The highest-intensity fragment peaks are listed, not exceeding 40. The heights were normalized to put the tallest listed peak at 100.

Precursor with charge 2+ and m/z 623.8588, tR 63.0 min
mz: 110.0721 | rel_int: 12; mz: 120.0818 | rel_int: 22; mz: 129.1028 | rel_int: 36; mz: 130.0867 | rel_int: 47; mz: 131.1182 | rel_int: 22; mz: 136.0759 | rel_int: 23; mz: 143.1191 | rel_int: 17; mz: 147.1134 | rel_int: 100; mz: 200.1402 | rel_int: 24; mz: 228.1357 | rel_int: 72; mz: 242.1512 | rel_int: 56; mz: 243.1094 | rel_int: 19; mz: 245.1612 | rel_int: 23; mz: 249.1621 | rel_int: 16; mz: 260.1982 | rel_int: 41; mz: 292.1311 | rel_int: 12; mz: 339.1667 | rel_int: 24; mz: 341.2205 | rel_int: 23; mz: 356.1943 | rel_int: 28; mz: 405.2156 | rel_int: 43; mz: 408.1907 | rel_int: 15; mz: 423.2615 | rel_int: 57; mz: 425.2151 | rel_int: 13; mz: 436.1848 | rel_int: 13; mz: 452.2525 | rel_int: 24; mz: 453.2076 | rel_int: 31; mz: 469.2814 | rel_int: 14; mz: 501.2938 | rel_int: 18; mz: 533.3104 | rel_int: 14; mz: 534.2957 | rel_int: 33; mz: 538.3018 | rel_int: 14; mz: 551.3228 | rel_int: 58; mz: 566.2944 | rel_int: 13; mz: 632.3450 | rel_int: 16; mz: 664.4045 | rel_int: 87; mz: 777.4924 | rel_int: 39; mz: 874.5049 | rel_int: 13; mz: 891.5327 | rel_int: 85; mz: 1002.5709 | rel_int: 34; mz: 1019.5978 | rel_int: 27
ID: GGLQNLLQYIK
Chance of being right: 99%
PTMs: none | Share of listed intensity explained: 82% | Measured neutral mass: 1245.703 Da | Stretches of unproven order: G1-L3
Interpreted peaks:
mz: 110.0721 | rel_int: 12 | label: none; mz: 120.0818 | rel_int: 22 | label: none; mz: 129.1028 | rel_int: 36 | label: y1-H2O; mz: 130.0867 | rel_int: 47 | label: y1-NH3; mz: 131.1182 | rel_int: 22 | label: none; mz: 136.0759 | rel_int: 23 | label: Imm-Y; mz: 143.1191 | rel_int: 17 | label: none; mz: 147.1134 | rel_int: 100 | label: y1; mz: 200.1402 | rel_int: 24 | label: a3; mz: 228.1357 | rel_int: 72 | label: b3; mz: 242.1512 | rel_int: 56 | label: LQ internal; mz: 243.1094 | rel_int: 19 | label: QN internal; mz: 245.1612 | rel_int: 23 | label: none; mz: 249.1621 | rel_int: 16 | label: none; mz: 260.1982 | rel_int: 41 | label: y2; mz: 292.1311 | rel_int: 12 | label: QY internal; mz: 339.1667 | rel_int: 24 | label: b4-NH3; mz: 341.2205 | rel_int: 23 | label: NLL internal; mz: 356.1943 | rel_int: 28 | label: b4; mz: 405.2156 | rel_int: 43 | label: LQY internal; mz: 408.1907 | rel_int: 15 | label: none; mz: 423.2615 | rel_int: 57 | label: y3; mz: 425.2151 | rel_int: 13 | label: none; mz: 436.1848 | rel_int: 13 | label: none; mz: 452.2525 | rel_int: 24 | label: none; mz: 453.2076 | rel_int: 31 | label: b5-NH3; mz: 469.2814 | rel_int: 14 | label: LQNL internal; mz: 501.2938 | rel_int: 18 | label: none; mz: 533.3104 | rel_int: 14 | label: y4-H2O; mz: 534.2957 | rel_int: 33 | label: y4-NH3; mz: 538.3018 | rel_int: 14 | label: none; mz: 551.3228 | rel_int: 58 | label: y4; mz: 566.2944 | rel_int: 13 | label: b6-NH3; mz: 632.3450 | rel_int: 16 | label: none; mz: 664.4045 | rel_int: 87 | label: y5; mz: 777.4924 | rel_int: 39 | label: y6; mz: 874.5049 | rel_int: 13 | label: y7-NH3; mz: 891.5327 | rel_int: 85 | label: y7; mz: 1002.5709 | rel_int: 34 | label: y8-NH3; mz: 1019.5978 | rel_int: 27 | label: y8

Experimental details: The protease here was trypsin. Fragmentation method: HCD.